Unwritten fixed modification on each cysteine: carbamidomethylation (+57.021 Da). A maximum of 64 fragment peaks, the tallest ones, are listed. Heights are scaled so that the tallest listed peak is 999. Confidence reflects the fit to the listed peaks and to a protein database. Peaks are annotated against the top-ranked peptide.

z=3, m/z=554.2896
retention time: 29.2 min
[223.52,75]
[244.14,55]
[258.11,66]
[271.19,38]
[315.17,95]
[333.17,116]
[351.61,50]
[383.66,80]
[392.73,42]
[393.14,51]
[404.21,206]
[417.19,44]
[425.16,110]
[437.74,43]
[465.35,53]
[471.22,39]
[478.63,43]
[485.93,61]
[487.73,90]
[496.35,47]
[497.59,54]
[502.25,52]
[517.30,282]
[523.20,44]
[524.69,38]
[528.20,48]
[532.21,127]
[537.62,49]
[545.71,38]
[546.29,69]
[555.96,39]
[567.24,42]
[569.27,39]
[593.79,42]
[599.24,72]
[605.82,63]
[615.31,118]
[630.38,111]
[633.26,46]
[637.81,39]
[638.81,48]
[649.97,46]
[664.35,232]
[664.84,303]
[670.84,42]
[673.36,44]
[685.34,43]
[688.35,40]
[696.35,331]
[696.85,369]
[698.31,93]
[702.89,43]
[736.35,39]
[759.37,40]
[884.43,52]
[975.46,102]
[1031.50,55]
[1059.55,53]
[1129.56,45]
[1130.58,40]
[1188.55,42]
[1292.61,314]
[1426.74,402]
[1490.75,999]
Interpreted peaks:
| m/z | ion |
|---|---|
| 333.17 | y(3)+ +EGK |
| 404.21 | y(4)+ +A |
| 517.30 | y(5)+ +I |
| 630.38 | y(6)+ +I |
| 1292.61 | y(11)+ |
| 696.35 | y(12)++ +V |
| 1490.75 | y(13)+ +V |
| 497.59 | y(13)+++ |
| 1031.50 | b(9)+ |
| 664.84 | b(12)++ +IIA |
| 315.17 | y(3)-H2O+ |
| 637.81 | y(11)-H2O++ |
| 664.35 | y(12)-CH4SO++ |
| 1426.74 | y(13)-CH4SO+ |
| 884.43 | b(8)-H2O+ |
| 258.11 | int AEG |
| 696.85 | y(12)++ isotope |
Interpretation: GIVVM[+15.9949]RDDEIIAEGK (0.99)
Modified residues: oxidation on M5
Formula: C70H121N19O25S
Theoretical neutral mass: 1659.8502 Da
Error: -1.9 ppm
Cleavages seen: 7 of 14
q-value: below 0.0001
Protein's organism: Caulobacter vibrioides
Neutral mass: 1659.847 Da
Order not fixed by the main ion series: G1-I2, M5-E9, E13-K15

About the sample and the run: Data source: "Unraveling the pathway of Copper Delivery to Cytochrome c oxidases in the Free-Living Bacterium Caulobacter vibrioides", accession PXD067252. The sample derives from Caulobacter vibrioides NA1000. Sample conditions: strain: NA1000; material: whole cells. Enzymatic digestion was performed using trypsin. The instrument used was timsTOF Pro.